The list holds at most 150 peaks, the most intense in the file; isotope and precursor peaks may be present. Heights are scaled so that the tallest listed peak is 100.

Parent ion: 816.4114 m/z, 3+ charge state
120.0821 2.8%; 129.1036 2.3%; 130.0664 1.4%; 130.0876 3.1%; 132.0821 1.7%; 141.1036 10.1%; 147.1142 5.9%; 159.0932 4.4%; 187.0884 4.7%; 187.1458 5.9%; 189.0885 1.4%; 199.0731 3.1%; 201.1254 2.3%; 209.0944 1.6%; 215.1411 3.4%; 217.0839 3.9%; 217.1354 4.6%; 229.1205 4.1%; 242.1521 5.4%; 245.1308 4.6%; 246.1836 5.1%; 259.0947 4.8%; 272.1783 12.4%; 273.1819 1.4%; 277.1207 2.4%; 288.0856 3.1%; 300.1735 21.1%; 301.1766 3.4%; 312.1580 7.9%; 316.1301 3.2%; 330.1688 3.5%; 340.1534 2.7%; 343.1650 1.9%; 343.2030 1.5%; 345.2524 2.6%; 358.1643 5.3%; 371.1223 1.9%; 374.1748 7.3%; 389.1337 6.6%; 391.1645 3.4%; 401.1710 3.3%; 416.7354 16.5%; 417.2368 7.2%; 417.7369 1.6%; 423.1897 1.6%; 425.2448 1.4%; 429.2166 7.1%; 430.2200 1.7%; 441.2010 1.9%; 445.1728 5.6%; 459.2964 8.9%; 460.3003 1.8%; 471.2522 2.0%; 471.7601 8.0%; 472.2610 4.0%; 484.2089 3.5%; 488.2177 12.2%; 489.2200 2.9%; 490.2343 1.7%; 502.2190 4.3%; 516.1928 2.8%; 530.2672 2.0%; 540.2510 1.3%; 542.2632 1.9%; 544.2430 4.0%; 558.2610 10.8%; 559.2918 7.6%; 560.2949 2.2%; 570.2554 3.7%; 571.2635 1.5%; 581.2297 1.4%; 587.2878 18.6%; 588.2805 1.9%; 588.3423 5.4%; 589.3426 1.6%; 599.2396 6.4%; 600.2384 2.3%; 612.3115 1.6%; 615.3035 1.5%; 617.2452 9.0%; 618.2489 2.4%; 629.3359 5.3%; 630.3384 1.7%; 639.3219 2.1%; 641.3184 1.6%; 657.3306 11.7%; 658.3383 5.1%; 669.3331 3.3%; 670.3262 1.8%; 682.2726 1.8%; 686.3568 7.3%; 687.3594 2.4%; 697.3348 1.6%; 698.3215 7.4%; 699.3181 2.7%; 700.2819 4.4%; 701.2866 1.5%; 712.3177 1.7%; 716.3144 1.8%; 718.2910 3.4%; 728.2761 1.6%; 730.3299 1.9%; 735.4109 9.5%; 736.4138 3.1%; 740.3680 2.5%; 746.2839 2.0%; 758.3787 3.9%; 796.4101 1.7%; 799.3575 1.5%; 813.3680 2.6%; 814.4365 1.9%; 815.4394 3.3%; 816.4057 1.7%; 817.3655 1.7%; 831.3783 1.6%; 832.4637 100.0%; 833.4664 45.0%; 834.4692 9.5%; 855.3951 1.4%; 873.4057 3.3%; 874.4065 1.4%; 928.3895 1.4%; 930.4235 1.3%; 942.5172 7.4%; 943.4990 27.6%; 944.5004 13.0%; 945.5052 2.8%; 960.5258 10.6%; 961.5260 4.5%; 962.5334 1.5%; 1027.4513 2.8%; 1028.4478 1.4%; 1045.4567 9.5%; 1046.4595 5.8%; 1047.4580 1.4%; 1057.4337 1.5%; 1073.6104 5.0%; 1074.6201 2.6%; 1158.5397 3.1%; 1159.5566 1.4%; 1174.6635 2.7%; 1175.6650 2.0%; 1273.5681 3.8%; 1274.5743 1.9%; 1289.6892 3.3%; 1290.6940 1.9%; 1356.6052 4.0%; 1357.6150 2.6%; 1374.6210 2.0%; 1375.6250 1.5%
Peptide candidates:
1. LWEEVTDGDLDTLQPFENVVK, secure
Error: +9.0 ppm; Intensity explained: 82%; Organism: Homo sapiens; Order not fixed by the main ion series: L1-W2
Assignments: 147.1142 = y1, 246.1836 = y2, 345.2524 = y3, 459.2964 = y4, 588.3423 = y5, 735.4109 = y6, 832.4637 = y7, 416.7354 = y7²⁺, 960.5258 = y8, 1073.6104 = y9, 1174.6635 = y10, 1289.6892 = y11, 300.1735 = b2, 429.2166 = b3, 558.2610 = b4, 657.3306 = b5, 758.3787 = b6, 873.4057 = b7, 930.4235 = b8, 1045.4567 = b9, 1158.5397 = b10, 1273.5681 = b11, 1374.6210 = b12, 129.1036 = y1-H2O, 130.0876 = y1-NH3, 942.5172 = y8-H2O, 943.4990 = y8-NH3, 471.7601 = y8-H2O²⁺, 540.2510 = b4-H2O, 639.3219 = b5-H2O, 740.3680 = b6-H2O, 855.3951 = b7-H2O, 1027.4513 = b9-H2O, 1356.6052 = b12-H2O, 272.1783 = a2, 530.2672 = a4, 629.3359 = a5, 187.1458 = int(TL-CO), 189.0885 = int(TD-CO), 199.0731 = int(TD-H2O), 201.1254 = int(VT), 215.1411 = int(TL), 217.0839 = int(TD), 217.1354 = int(PF-CO), 229.1205 = int(EV), 242.1521 = int(LQ), 245.1308 = int(PF), 259.0947 = int(EE), 277.1207 = int(FE), 288.0856 = int(DGD), 312.1580 = int(EVT-H2O), 316.1301 = int(WE), 330.1688 = int(EVT), 340.1534 = int(EEV-H2O), 343.1650 = int(ENV), 343.2030 = int(TLQ), 358.1643 = int(EEV), 374.1748 = int(PFE), 389.1337 = int(TDGD), 391.1645 = int(FEN), 401.1710 = int(DGDL), 445.1728 = int(WEE), 488.2177 = int(PFEN), 490.2343 = int(FENV), 544.2430 = int(WEEV), 587.2878 = int(PFENV), 686.3568 = int(PFENVV), 120.0821 = immonium F, 159.0932 = immonium W, 273.1819 = a2 isotope, 301.1766 = b2 isotope, 417.2368 = y7²⁺ isotope, 417.7369 = y7²⁺ 2nd isotope, 430.2200 = b3 isotope, 460.3003 = y4 isotope, 472.2610 = y8-H2O²⁺ isotope, 489.2200 = int(PFEN) isotope, 589.3426 = y5 isotope, 630.3384 = a5 isotope, 658.3383 = b5 isotope, 687.3594 = int(PFENVV) isotope, 736.4138 = y6 isotope, 833.4664 = y7 isotope, 834.4692 = y7 2nd isotope, 874.4065 = b7 isotope, 944.5004 = y8-NH3 isotope, 945.5052 = y8-NH3 2nd isotope, 961.5260 = y8 isotope, 962.5334 = y8 2nd isotope, 1028.4478 = b9-H2O isotope, 1046.4595 = b9 isotope, 1047.4580 = b9 2nd isotope, 1074.6201 = y9 isotope, 1175.6650 = y10 isotope, 1274.5743 = b11 isotope, 1290.6940 = y11 isotope, 1357.6150 = b12-H2O isotope, 1375.6250 = b12 isotope

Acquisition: The sample was sourced from Homo sapiens. Peptides were fragmented with HCD.